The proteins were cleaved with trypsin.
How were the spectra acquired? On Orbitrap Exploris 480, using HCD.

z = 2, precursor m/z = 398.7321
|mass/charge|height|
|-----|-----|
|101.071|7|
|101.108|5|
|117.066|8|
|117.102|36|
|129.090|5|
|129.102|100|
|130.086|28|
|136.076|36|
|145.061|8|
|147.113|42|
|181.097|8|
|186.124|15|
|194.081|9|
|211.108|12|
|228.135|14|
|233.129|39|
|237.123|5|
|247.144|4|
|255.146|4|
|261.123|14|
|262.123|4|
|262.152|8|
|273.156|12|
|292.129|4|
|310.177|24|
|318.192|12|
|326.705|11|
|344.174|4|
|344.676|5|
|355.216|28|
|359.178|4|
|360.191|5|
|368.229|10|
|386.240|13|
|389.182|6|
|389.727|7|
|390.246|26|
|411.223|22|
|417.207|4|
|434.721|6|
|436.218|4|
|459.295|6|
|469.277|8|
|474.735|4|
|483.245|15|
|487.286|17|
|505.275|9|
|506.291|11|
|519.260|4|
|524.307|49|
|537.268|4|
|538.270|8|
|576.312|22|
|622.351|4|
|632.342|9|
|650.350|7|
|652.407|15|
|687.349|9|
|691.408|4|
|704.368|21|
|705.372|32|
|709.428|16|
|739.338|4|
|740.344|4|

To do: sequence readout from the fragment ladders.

For precursor m/z 398.7321 and charge 2+: neutral mass 795.450 Da.

The y series goes from the C-terminus, and its starting value is water plus a proton (19.018):
y1 147.113: +128.095 = K
y2 310.177: +163.064 = Y
y3 411.223: +101.046 = T
y4 524.307: +113.084 = L/I
y5 652.407: +128.100 = K
y6 709.428: +57.021 = G
What is left from the last y ion to MH+: 87.03 = S

b series | from N-terminus | start H+ (1.007):
b2 145.061: +144.054 = a gap that could be G + S
b3 273.156: +128.095 = K
b4 386.240: +113.084 = L/I
b5 487.286: +101.046 = T
b6 650.350: +163.064 = Y
Gap between the last b ion and the whole peptide (MH+, less water): 128.10 = K

The peptide comes out as SGKLTYK, calculated mass 795.449 Da. The masses do not tell L from I, so that choice is not read from the ladders.

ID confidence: secure
Peak labels:
m/z 147.113: y1
m/z 310.177: y2
m/z 411.223: y3
m/z 524.307: y4
m/z 652.407: y5
m/z 326.705: y5^2
m/z 709.428: y6
m/z 355.216: y6^2
m/z 145.061: b2
m/z 273.156: b3
m/z 386.240: b4
m/z 487.286: b5
m/z 650.350: b6
m/z 129.102: y1-H2O
m/z 130.086: y1-NH3
m/z 318.192: y5-NH3^2
m/z 691.408: y6-H2O
m/z 255.146: b3-H2O
m/z 368.229: b4-H2O
m/z 469.277: b5-H2O
m/z 632.342: b6-H2O
m/z 117.066: a2
m/z 459.295: a5
m/z 389.727: precursor-H2O^2
m/z 186.124: internal GK
m/z 101.108: imm K
m/z 136.076: imm Y
Probable co-eluting peptide: VQPYQADSRK, 3+, precursor 397.88. Ions: b2 228.135, y3 390.246, y4 505.275, y5 576.312, b6 687.349, y6 704.368